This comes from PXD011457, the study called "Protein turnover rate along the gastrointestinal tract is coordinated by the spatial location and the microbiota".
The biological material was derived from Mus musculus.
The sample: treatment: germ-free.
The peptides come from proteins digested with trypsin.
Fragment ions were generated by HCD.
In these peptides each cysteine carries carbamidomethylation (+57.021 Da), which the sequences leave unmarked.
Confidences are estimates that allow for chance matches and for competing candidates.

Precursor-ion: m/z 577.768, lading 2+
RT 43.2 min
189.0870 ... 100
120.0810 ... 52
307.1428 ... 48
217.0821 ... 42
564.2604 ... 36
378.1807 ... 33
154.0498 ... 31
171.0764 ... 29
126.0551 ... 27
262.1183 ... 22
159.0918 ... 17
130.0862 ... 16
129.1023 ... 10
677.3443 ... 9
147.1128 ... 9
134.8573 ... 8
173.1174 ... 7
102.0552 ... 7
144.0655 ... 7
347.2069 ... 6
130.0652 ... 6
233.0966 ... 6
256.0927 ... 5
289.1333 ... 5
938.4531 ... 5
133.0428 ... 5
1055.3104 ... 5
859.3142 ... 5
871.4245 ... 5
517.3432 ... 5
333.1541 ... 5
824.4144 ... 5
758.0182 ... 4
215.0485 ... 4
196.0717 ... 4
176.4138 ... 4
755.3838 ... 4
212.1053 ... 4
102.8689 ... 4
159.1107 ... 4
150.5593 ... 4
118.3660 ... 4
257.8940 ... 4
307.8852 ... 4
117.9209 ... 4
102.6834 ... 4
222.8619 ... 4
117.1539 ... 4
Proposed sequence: SEGGFIWACK
Estimated confidence: secure
Other candidates: nothing close
Modified residues: only the fixed ones; Elemental formula: C52H75N13O15S; Intensity explained: 67%; Source protein: Isocitrate dehydrogenase [NADP] cytoplasmic (Idh1, O88844); Measured neutral mass: 1153.521 Da
Labelled peaks:
147.1128 y_1
307.1428 y_2
378.1807 y_3
564.2604 y_4
677.3443 y_5
824.4144 y_6
938.4531 y_8
217.0821 b_2
129.1023 y_1-H2O
130.0862 y_1-NH3
289.1333 y_2-H2O
256.0927 b_3-H2O
189.0870 a_2
262.1183 int. GGF
102.0552 imm E
120.0810 imm F
133.0428 imm C(cam)
159.0918 imm W